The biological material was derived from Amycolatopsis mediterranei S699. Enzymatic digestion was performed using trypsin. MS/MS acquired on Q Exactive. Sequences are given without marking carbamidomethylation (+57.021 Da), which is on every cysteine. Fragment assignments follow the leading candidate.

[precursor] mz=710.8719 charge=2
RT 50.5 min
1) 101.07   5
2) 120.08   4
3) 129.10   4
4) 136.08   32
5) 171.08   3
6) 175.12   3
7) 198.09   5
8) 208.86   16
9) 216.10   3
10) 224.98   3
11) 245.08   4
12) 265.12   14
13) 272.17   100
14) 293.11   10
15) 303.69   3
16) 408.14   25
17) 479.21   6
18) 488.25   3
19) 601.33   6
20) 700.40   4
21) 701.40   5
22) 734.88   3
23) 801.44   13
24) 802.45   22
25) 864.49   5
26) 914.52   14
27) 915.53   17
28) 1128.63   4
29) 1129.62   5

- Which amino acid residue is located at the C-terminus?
  Arginine, i.e. R.

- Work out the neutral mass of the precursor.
  The m/z less the proton mass (1.00728), all multiplied by 2, is 1419.729 Da.

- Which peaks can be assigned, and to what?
  immonium Y (136.08), y1 (175.12), internal-ED (245.08), a2 (265.12), y2 (272.17), b2 (293.11), b3 (408.14), y4 (488.25), y5 (601.33), y6 (700.40), y7 (801.44), y8 (914.52), y10 (1128.63), y10+i (1129.62)

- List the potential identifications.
  YEDVLTVLTDPR
Probability correct: 99%

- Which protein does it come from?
  Cytochrome P450 (RAM_03315, A0A9R0NR81), residues 60 to 71.

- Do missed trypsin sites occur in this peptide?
  The peptide contains none.